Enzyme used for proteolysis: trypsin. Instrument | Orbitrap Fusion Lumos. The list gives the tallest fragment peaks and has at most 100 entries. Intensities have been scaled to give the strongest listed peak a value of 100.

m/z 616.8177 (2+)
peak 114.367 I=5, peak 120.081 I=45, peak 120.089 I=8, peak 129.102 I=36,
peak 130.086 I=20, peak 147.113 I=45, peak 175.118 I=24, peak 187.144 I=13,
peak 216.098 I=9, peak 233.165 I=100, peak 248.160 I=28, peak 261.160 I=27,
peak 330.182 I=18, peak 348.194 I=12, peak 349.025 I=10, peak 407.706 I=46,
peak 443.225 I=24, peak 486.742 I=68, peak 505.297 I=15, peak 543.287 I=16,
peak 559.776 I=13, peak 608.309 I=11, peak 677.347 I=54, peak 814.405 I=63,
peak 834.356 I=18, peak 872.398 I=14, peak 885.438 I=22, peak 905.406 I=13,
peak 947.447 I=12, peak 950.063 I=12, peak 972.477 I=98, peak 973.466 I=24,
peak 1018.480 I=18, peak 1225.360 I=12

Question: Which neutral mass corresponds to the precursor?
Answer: Taking the proton mass 1.00728 off the m/z and then multiplying by 2 gives 1231.621 Da.

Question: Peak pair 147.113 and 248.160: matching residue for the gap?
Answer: The distance between the peaks is 101.047, which fits the residue mass of threonine (T), 101.048.

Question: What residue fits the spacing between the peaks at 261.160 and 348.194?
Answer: The residue matching the gap of 87.034 is serine (S), residue mass 87.032.

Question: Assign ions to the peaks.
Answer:
- y1+, 147.113
- y2+, 248.160
- y5+, 505.297
- y7+, 677.347
- y8+, 814.405
- y8++, 407.706
- y9+, 885.438
- y9++, 443.225
- y10+, 972.477
- y10++, 486.742
- y11++, 543.287
- b2+, 261.160
- b3+, 348.194
- b9+, 872.398
- y1-H2O+, 129.102
- y1-NH3+, 130.086
- b3-H2O+, 330.182
- a2+, 233.165
- precursor-NH3++, 608.309
- Imm-F, 120.081

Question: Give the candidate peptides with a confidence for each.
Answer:
- FISAHGDGSLTK (very strong, 99%)

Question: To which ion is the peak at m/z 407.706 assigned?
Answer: m/z: 407.706 | Ion: y8++ | Description: the last 8 residues (HGDGSLTK), charge 2+